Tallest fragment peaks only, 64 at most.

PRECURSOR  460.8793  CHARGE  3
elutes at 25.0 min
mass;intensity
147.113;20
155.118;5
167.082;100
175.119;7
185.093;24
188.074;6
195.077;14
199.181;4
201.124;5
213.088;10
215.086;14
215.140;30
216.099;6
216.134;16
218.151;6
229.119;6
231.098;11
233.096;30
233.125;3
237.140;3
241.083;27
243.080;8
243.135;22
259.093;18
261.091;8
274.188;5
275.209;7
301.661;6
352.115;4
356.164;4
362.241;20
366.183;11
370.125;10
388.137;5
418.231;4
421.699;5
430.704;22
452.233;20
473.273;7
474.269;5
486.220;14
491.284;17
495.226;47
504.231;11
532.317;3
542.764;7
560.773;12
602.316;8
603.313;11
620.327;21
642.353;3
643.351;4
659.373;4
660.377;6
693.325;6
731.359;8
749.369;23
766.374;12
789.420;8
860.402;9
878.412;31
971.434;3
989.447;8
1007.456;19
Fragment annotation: 147.113: y1 +K, 275.209: y2 +K, 362.241: y3 +S, 491.284: y4 +E, 620.327: y5 +E, 749.369: y6 +E, 878.412: y7 +E, 1007.456: y8 +E, 504.231: y8++, 560.773: y9++ +L, 261.091: b2 +EM, 473.273: y4-H2O, 237.140: y4-H2O++, 602.316: y5-H2O, 301.661: y5-H2O++, 731.359: y6-H2O, 366.183: y6-H2O++, 860.402: y7-H2O, 430.704: y7-H2O++, 989.447: y8-H2O, 495.226: y8-H2O++, 243.080: b2-H2O, 356.164: b3-H2O, 233.096: a2, 215.140: internal-LE-CO, 216.134: internal-SK, 231.098: internal-EE-CO, 241.083: internal-EE-H2O, 243.135: internal-LE, 259.093: internal-EE, 370.125: internal-EEE-H2O, 388.137: internal-EEE
First choice: EMLEEEEESKK (0.99)
Modifications: none | Chemical formula: C56H93N13O25S | Error: +2.5 ppm | Matched intensity: 60% | Backbone bonds with an ion: 9 of 10 | Protein match: Myosin-9a isoform X1 (myh9a, A0A8M2BD16) | Position in protein: 1347-1357 | Taxon: Danio rerio | Observed mass: 1379.616 Da

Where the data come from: Derived from Danio rerio. The proteins underwent trypsin digestion. For these spectra the fragmentation method was HCD.